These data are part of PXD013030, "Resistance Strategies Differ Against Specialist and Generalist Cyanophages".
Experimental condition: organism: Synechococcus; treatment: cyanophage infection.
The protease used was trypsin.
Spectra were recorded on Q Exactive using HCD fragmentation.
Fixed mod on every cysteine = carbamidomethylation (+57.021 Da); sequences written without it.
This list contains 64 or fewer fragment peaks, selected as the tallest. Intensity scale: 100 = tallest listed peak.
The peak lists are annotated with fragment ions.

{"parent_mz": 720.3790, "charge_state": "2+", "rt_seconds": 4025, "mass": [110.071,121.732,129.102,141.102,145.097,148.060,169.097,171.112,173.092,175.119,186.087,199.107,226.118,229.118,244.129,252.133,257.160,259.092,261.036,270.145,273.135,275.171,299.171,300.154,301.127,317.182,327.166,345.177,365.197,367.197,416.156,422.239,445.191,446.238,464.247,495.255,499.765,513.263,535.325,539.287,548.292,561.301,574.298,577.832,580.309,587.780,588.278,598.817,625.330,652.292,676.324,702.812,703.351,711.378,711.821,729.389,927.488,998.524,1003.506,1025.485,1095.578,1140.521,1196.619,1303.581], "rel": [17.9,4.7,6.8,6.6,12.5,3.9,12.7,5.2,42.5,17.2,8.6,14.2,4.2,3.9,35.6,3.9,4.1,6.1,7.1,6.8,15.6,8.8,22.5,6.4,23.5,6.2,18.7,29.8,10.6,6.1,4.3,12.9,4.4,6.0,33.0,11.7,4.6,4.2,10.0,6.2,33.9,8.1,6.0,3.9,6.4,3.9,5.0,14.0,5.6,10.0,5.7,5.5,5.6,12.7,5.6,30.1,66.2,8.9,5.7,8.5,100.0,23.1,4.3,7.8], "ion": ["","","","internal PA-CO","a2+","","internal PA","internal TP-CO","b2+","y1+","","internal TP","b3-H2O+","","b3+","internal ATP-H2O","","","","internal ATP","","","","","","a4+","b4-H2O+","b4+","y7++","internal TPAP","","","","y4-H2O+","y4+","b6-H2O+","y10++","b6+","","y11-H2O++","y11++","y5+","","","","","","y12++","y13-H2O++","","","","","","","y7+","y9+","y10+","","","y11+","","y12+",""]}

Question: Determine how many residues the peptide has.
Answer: Residues: 15.

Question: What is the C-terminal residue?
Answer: Arginine, symbol R.

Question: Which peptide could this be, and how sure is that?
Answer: TAATPAPTPAPSTTR (99%)